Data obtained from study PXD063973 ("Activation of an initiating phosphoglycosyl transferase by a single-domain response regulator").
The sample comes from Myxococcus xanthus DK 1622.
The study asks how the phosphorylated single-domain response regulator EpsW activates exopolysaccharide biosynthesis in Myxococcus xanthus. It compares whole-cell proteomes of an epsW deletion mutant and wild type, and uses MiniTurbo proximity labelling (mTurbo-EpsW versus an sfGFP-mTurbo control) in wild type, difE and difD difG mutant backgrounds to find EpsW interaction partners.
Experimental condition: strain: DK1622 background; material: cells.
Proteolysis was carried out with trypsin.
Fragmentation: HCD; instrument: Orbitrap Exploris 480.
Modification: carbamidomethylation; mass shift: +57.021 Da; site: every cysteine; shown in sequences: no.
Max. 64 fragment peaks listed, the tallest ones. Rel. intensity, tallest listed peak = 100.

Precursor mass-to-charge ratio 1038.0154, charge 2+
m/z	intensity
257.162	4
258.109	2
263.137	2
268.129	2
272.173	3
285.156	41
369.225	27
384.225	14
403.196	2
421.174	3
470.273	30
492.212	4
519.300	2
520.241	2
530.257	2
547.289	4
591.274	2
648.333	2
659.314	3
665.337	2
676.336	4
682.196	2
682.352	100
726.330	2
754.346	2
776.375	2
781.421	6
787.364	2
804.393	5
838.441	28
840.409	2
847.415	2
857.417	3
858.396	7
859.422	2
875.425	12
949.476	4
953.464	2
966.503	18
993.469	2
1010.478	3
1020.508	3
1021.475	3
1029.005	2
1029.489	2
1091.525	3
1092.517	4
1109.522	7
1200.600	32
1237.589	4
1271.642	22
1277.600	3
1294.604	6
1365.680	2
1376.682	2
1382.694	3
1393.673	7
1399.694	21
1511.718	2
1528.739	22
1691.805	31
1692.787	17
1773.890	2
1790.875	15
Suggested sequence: NGIVYEQAYAQGVPDTPPR
Chance of being right: 99%
Other candidates: nothing close
Modifications: none
Calculated mass: 2074.0120 Da
Bonds covered: 13 of 18
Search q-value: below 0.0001
Protein: DNA gyrase subunit B (gyrB, O33367)
Position in protein: 150-168
Species: Myxococcus xanthus
Precursor neutral mass: 2074.016 Da
Residues the ladder does not order: N1-I3, Y9-A10, P14-D15, P18-R19
What each peak is: a3 = 257.16, EQ internal = 258.11, VY internal = 263.14, b3-NH3 = 268.13, y2 = 272.17, b3 = 285.16, y3 = 369.23, b4 = 384.23, YEQ internal = 421.17, y4 = 470.27, YEQA internal = 492.21, VYEQ internal = 520.24, b5-NH3 = 530.26, b5 = 547.29, a6 = 648.33, b6 = 676.34, y6 = 682.35, y7 = 781.42, b7-NH3 = 787.36, b7 = 804.39, y8 = 838.44, b8-H2O = 857.42, b8-NH3 = 858.40, b8 = 875.43, y9-NH3 = 949.48, y9 = 966.50, y10-NH3 = 1020.51, b9-NH3 = 1021.48, precursor-H2O^2 = 1029.01, precursor-NH3^2 = 1029.49, b10-H2O = 1091.53, b10 = 1109.52, y11 = 1200.60, b11 = 1237.59, y12 = 1271.64, b12 = 1294.60, a13 = 1365.68, b13 = 1393.67, y13 = 1399.69, y14-NH3 = 1511.72, y14 = 1528.74, y15 = 1691.81, y16 = 1790.88